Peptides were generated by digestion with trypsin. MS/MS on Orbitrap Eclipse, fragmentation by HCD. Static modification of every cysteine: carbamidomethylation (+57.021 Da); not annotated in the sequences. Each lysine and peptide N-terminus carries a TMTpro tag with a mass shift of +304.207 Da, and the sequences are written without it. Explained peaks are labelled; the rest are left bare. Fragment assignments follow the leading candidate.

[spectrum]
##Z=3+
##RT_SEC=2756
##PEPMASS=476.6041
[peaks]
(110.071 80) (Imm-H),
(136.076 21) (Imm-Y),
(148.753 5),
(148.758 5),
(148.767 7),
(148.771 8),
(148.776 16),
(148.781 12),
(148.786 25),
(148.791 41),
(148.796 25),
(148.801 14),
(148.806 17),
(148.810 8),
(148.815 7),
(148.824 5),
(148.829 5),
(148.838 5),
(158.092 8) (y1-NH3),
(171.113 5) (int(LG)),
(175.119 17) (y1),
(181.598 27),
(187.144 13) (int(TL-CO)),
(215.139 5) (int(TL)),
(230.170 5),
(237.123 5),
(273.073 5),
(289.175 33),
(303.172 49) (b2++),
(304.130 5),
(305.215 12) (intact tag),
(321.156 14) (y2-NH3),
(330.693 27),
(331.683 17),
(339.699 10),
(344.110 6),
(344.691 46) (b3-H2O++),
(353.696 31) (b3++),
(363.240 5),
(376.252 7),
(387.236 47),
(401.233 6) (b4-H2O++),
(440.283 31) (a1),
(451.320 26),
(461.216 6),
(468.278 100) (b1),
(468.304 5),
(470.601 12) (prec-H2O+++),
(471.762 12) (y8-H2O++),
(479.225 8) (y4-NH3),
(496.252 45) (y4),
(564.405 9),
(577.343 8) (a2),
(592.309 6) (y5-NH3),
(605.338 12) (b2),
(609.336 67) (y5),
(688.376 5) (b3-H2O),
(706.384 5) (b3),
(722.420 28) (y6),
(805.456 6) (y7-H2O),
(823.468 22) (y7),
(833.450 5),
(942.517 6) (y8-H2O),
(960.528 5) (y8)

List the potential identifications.
YHTLLGTYR (confidence 0.99)

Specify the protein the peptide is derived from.
Stabilin-2 (Stab2, Q8R4U0), residues 1070 to 1078.

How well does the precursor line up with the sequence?
m/z calculated: 476.6037. Resulting error: +0.8 ppm.